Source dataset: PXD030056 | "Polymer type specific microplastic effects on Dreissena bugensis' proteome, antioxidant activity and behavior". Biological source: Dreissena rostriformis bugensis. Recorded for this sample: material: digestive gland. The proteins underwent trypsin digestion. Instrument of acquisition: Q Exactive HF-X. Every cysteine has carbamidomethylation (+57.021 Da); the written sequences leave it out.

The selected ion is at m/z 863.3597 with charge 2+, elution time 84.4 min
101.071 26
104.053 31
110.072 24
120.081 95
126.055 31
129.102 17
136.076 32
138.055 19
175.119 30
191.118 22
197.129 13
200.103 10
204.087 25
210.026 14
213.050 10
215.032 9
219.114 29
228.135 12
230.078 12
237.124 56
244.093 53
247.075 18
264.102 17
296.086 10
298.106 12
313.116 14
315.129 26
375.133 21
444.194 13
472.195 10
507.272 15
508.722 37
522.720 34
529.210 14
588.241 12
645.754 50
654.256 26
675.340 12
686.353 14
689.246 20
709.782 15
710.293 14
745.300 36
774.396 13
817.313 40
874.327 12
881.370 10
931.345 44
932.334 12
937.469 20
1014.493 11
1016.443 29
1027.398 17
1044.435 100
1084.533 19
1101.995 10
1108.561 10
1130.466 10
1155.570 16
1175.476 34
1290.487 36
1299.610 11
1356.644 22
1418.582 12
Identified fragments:
237.12: y2 +FA
472.20: b4
529.21: b5 +G
689.25: b6 +C
817.31: b7 +Q
874.33: b8 +G
931.35: b9 +G
1044.44: b10 +L
522.72: b10^2+
1175.48: b11 +M
588.24: b11^2+
1290.49: b12 +D
645.75: b12^2+
709.78: b13^2+ +Q
745.30: b14^2+ +A
219.11: y2-H2O
1027.40: b10-NH3
1016.44: a10
200.10: int QA
228.14: int GGL
244.09: int DQ
247.08: int MD
315.13: int DQA
375.13: int MDQ
101.07: imm. Q
104.05: imm. M
110.07: imm. H
120.08: imm. F
136.08: imm. Y
Putative peptide: YGNHGCQGGLMDQAFA
Probability: 0.99
PTMs: only the fixed ones; Calculated monoisotopic mass: 1724.7035 Da; Intensity explained: 62%; Backbone bonds with an ion: 11 of 15; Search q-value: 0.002; Protein match: Peptidase C1A papain C-terminal domain-containing protein (DPMN_033259, A0A9D4M5E5); Position in protein: 45-60; Peptide ends: one end was not made by the enzyme